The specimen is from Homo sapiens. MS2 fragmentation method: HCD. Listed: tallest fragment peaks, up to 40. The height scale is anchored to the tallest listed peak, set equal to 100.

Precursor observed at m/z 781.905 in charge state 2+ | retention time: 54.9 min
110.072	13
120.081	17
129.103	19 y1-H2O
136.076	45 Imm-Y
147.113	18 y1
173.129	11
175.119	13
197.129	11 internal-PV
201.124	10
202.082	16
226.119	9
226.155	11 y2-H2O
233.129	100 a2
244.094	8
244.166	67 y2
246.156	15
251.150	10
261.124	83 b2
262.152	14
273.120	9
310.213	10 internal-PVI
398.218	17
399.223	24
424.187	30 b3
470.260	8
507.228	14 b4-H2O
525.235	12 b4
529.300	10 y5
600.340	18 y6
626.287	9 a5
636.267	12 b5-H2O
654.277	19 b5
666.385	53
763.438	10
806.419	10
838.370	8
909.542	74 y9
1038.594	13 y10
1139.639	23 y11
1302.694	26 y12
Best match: PYYTEPVIAGLDPK, probability 90%
Molecular formula: C74H111N15O22
Calculated monoisotopic mass: 1561.8028 Da
Share of listed intensity explained: 70%
Cleavages seen: 8 of 13
Observed mass: 1561.795 Da